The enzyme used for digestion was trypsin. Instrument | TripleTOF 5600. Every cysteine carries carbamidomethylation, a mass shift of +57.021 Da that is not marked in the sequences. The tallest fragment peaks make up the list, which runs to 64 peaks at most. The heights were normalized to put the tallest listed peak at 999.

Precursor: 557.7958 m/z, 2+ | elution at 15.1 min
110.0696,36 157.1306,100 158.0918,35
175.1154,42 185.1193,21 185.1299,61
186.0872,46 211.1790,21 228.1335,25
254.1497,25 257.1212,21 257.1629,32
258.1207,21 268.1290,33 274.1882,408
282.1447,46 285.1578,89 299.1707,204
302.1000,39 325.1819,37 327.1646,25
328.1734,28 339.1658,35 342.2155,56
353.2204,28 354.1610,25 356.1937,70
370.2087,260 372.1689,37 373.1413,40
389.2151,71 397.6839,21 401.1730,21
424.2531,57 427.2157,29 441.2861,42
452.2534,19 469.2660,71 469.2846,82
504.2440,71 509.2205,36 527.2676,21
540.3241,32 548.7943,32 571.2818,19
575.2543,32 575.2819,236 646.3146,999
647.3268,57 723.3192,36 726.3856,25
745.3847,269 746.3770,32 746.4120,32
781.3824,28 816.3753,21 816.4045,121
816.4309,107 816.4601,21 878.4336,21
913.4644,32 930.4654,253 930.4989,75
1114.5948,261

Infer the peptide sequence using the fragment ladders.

Precursor: m/z 557.7958; charge: 2+; neutral mass: 1113.577 Da.

y series (read from the C-terminus; start 19.018, water plus a proton):
y2 274.1882: +255.1704 = possibly R + V (order not shown)
y3 389.2151: +115.0269 = D
y4 504.2440: +115.0289 = D
y5 575.2819: +71.0379 = A
y6 646.3146: +71.0327 = A
y7 745.3847: +99.0701 = V
y8 816.4309: +71.0462 = A
y9 930.4654: +114.0345 = N
Last y -> MH+ (whole peptide): 184.12 = possibly A + L/I (order not shown)

b ions in order from the N-terminus, measured from a proton (1.007):
b2 185.1299: +184.1226 = possibly A + L/I (order not shown)
b3 299.1707: +114.0408 = N
b4 370.2087: +71.0380 = A
b5 469.2846: +99.0759 = V
b6 540.3241: +71.0395 = A
b 726.3856: +186.0615 = possibly W, or A + D, or E + G (order not shown)
Delta mass, final b ion to full peptide (MH+ minus water): 370.19 = a stretch of undetermined residues

Together the steps give {184.1226}NAVAADD{255.1704}, with each open stretch written as its mass.

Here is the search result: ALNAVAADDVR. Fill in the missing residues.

184.1226 Da is AL, whose residues add up to 184.121.
255.1704 Da is VR, whose residues add up to 255.170.
The whole peptide comes to 1113.578 Da, against 1113.577 measured.

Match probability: 99%
Assignments: a2 157.1306, y1-17 158.0918, b2 185.1299, internal NA 186.0872, internal LN 228.1335, y2-17 257.1629, y2 274.1882, b3-17 282.1447, internal NAV 285.1578, b3 299.1707, internal ADD 302.1000, a4 342.2155, internal NAVA 356.1937, b4 370.2087, y3 389.2151, a5 441.2861, b5-17 452.2534, b5 469.2846, y4 504.2440, b6 540.3241, prec-18^2 548.7943, y5 575.2819, y6 646.3146, b8 726.3856, y7 745.3847, y8 816.4309, y9 930.4654, prec 1114.5948